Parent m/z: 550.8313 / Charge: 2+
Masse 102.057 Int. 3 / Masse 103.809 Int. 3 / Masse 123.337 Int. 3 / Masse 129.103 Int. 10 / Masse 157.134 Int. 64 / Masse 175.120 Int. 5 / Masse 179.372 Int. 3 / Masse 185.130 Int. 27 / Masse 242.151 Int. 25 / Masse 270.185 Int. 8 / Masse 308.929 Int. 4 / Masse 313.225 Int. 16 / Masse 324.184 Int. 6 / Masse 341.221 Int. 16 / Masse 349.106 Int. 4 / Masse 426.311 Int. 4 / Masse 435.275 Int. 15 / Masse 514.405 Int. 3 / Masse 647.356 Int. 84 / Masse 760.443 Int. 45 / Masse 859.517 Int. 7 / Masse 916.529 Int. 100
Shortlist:
* AIGVLPDFLR - 99%
Chemical formula: C52H85N13O13 | Monoisotopic mass: 1099.6390 Da | Mass error: +8.2 ppm | Explained intensity: 92% | Bonds covered: 6 of 9
Assignments: 157.13: a2 | 175.12: y1 | 185.13: b2 | 242.15: b3 | 270.19: IGV internal | 313.23: a4 | 324.18: y5(2+) | 341.22: b4 | 435.28: y3 | 647.36: y5 | 760.44: y6 | 859.52: y7 | 916.53: y8

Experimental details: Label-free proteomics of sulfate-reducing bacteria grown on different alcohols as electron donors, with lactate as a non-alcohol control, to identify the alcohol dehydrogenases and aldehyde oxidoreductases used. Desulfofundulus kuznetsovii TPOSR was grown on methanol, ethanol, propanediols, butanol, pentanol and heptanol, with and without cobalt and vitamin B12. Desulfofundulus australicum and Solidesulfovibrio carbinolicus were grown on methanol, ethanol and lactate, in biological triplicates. Experimental condition: material: cells; genotype: wild type; treatment: electron donor: methanol; dose: 20 mM; medium: sulfate basal medium with cobalt and vitamin B12; time: mid-exponential phase. The digest was prepared with trypsin. Spectra from Orbitrap Exploris 480, fragmentation method HCD.